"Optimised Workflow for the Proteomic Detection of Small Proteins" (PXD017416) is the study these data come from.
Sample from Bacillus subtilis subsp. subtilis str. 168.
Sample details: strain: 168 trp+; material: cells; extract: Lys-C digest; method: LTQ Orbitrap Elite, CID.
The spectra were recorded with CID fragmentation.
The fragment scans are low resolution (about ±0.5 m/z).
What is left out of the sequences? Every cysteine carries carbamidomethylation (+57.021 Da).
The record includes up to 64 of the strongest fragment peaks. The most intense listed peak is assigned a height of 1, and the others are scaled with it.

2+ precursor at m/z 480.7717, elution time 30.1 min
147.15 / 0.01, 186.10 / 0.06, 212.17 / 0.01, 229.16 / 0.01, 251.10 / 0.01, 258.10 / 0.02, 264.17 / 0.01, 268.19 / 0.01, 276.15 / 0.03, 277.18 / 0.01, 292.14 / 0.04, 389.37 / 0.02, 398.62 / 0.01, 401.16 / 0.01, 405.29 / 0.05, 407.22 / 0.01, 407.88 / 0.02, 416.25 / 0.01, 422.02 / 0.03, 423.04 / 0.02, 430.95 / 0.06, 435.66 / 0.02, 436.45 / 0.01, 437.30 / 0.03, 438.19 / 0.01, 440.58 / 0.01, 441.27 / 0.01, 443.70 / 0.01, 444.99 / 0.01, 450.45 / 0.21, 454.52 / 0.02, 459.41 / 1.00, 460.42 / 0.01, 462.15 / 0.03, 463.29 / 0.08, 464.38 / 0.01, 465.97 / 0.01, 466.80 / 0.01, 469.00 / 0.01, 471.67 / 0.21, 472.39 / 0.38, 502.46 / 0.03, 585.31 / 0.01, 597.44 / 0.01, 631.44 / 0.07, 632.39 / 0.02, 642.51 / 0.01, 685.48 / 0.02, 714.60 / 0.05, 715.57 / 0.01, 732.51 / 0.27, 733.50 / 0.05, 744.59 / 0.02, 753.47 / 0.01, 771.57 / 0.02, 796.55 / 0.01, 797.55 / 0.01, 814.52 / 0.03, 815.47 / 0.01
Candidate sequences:
  (carb)-GKTELLEK - fairly confident
Chemical formula: C41H73N11O15; Calculated mass: 959.5288 Da; Precursor mass error: +0.1 ppm; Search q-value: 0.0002; Protein: UTP--glucose-1-phosphate uridylyltransferase (gtaB, Q05852); Taxon: Bacillus subtilis; Neutral mass: 959.529 Da
Assignments: 459.41 (b4) | 732.51 (y6) | 471.67 (precursor-H2O^2+) | 631.44 (y5) | 430.95 (y7^2+) | 733.50 (y6 iso1) | 714.60 (y6-H2O) | 502.46 (y4) | 814.52 (b7) | 276.15 (y2) | 685.48 (b6) | 632.39 (y5 iso1) | 715.57 (y6-H2O iso1) | 815.47 (b7 iso1) | 460.42 (b4 iso1)